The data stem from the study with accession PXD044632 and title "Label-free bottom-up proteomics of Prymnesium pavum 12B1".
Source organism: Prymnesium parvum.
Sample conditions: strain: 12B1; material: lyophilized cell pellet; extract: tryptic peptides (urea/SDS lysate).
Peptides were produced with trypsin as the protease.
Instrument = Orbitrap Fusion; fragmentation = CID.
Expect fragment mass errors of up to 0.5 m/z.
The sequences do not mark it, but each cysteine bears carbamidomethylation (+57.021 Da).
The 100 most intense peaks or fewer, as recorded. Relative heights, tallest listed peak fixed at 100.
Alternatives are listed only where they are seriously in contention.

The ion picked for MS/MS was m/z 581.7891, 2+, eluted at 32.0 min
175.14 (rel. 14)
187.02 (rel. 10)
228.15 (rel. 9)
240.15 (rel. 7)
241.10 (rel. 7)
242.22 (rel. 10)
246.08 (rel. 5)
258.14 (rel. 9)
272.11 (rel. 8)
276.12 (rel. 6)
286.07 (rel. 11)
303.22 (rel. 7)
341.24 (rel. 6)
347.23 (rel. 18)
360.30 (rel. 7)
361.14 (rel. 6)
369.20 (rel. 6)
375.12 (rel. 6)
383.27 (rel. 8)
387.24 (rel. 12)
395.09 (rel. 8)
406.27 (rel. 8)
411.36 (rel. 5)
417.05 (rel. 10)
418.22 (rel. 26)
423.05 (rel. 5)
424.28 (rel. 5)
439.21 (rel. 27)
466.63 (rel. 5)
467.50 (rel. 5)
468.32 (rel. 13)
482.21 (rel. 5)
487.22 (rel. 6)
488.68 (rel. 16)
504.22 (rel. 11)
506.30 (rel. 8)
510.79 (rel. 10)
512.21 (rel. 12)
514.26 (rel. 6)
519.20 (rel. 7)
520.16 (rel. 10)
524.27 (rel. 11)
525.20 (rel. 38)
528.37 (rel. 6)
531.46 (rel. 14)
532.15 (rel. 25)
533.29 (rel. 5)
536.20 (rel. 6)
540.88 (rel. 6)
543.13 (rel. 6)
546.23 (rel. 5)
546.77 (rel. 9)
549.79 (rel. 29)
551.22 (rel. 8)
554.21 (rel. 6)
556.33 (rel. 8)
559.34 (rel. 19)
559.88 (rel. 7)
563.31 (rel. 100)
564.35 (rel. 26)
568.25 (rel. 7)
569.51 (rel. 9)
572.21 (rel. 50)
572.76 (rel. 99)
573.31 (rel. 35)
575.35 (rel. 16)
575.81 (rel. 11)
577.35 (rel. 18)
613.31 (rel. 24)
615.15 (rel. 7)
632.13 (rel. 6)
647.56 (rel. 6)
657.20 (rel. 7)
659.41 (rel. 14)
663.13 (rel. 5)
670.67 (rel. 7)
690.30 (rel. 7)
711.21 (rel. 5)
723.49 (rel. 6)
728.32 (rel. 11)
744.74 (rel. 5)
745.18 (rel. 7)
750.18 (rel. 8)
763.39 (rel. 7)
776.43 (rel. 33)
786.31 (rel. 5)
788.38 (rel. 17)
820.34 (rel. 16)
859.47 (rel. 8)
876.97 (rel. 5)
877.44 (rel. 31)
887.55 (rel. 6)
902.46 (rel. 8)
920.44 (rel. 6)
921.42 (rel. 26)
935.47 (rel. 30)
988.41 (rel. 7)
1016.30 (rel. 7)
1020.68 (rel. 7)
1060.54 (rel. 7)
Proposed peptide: LNM(+15.99)EQIAAEK
Certainty: 99%
Mods: oxidation on M3
Formula: C48H83N13O18S
Bond coverage: 7 of 9
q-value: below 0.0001
Protein match: Eukaryotic translation initiation factor 3 subunit E (AB1Y20_020195, A0AB34JUI7)
Residues: 358-367
Protein's organism: Prymnesium parvum
Fragment ions: b2 = 228.15, y2-H2O = 258.14, y2 = 276.12, y3 or a3 = 347.23, b3 = 375.12, y4 = 418.22, y8(2+) = 468.32, b4-NH3 = 487.22, b4 = 504.22, y9(2+) = 525.20, y5 = 531.46, parent-H2O(2+) = 572.76, y6 = 659.41, b6-NH3 = 728.32, y7 = 788.38, a8 = 859.47, b8 = 887.55, y8 = 935.47